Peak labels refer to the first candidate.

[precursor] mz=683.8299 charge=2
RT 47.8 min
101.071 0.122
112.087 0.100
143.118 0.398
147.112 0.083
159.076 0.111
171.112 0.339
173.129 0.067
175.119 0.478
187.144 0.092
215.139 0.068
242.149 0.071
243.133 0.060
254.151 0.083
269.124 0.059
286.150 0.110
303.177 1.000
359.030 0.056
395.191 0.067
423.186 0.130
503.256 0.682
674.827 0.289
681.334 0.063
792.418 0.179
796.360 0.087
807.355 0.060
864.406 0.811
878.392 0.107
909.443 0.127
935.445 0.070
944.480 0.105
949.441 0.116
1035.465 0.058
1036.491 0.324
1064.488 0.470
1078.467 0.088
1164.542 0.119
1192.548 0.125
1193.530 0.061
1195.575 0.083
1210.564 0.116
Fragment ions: 175.119 is y1 +R; 303.177 is y2 +Q; 503.256 is y4 +AE; 944.480 is y9; 159.076 is b2 +AS; 423.186 is b4 +LE[Cation:Na]; 864.406 is b9; 935.445 is b10 +A; 1064.488 is b11 +E; 1192.548 is b12 +Q; 286.150 is y2-NH3; 1078.467 is y10-NH3; 254.151 is b3-H2O; 395.191 is a4; 1036.491 is a11; 1164.542 is a12; 674.827 is prec-H2O++; 101.071 is Imm-Q; 112.087 is Imm-R-NH3
Matches:
* ASLEAAIADAEQR and a sodium ion in place of a proton (+21.982 Da), position not fixed by the fragments: 0.90
Protein match: Keratin, type II cytoskeletal 8 (KRT8, P05787) | Position in protein: 329-341 | Protein's organism: Homo sapiens

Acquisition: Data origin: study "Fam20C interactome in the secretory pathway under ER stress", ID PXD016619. Sampled organism(s): Homo sapiens. Experimental condition: strain: HepG2; material: cells; genotype: FLAG-tagged Fam20C overexpression; extract: anti-FLAG immunoprecipitation, in-gel digest. The protease used was trypsin. Tandem mass spectra were obtained on Q Exactive by means of HCD fragmentation.